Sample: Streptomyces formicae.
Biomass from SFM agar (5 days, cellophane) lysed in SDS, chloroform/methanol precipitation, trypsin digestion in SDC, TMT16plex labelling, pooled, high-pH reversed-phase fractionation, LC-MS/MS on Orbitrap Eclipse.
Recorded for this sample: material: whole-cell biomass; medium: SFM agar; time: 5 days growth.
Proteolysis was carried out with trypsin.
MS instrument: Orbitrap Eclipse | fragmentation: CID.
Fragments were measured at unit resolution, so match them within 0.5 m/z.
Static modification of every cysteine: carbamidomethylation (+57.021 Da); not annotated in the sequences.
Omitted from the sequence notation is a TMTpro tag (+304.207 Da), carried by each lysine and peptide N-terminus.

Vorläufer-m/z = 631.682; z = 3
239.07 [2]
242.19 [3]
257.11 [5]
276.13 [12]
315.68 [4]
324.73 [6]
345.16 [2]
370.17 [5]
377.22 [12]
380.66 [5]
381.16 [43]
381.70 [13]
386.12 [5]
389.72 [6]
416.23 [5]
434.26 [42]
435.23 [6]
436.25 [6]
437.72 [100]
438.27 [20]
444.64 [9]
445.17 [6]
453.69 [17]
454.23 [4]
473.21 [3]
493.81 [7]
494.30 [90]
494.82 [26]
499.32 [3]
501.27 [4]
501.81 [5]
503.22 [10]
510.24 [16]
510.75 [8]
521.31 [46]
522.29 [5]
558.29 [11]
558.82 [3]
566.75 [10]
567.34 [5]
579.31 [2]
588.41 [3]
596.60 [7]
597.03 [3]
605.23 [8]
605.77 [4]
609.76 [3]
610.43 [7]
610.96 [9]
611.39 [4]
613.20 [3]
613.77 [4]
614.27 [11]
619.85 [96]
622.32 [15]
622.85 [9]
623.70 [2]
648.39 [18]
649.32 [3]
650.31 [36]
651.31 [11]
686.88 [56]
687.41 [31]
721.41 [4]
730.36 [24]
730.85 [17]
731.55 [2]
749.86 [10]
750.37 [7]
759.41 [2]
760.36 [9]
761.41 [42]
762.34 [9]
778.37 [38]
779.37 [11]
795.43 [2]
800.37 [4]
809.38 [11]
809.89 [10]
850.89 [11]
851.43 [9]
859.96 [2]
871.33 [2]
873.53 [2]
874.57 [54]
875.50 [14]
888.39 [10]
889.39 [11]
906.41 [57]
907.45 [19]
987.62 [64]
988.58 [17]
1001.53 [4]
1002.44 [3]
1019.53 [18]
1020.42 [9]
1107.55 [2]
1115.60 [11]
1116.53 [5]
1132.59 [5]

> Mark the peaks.
mz,ion
494.30,b6 2+
987.62,b6
906.41,y8
686.88,b9 2+
874.57,b5
521.31,y5
434.26,y4
761.41,b4
778.37,y7
650.31,y6
730.36,b10 2+
907.45,y8 iso1
1019.53,y9
648.39,b3
453.69,y8 2+
988.58,b6 iso1
510.24,y9 2+
622.32,b8 2+
875.50,b5 iso1
377.22,y3
276.13,y2
889.39,y8-NH3
779.37,y7 iso1
1115.60,b7 or y10-NH3
651.31,y6 iso1
809.38,b12 2+
566.75,y10 2+
503.22,y5-H2O or b2-NH3
888.39,y8-H2O
760.36,y7-H2O
1020.42,y9 iso1
762.34,b4 iso1
389.72,y7 2+
435.23,y4 iso1
522.29,y5 iso1
416.23,y4-H2O
1132.59,y10
1001.53,y9-H2O
649.32,b3 iso1
1002.44,y9-H2O iso1
859.96,b13 2+

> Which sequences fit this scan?
NTQLLIQQESGTTR 0.99

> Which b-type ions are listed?
b3, b4, b5, b6, b8, b9, b10, b12 and b13.

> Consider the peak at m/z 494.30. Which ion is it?
m/z 494.30 is labelled b6 2+, which refers to the first 6 residues (NTQLLI), charge 2+.

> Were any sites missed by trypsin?
Count: 0.

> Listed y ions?
y2, y3, y4, y5, y6, y7, y8, y9 and y10.